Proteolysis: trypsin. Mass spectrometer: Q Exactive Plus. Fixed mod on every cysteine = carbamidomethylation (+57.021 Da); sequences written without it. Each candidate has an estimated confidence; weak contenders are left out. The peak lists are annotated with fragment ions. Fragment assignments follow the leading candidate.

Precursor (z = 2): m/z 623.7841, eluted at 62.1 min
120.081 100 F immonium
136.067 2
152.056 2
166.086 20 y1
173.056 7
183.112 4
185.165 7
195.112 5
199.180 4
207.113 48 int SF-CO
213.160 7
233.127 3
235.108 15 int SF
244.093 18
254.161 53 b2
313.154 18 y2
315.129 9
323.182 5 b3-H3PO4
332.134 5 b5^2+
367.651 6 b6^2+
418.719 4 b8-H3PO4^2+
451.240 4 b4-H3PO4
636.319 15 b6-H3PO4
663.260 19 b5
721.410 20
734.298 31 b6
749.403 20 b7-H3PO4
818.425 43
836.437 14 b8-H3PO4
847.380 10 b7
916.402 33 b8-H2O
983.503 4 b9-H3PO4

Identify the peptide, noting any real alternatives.
RPS[+79.9663]QNAISFF, probability 99%

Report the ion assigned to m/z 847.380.
m/z 847.380 is due to b7, that is, the first 7 residues (RPSQNAI), charge 1+.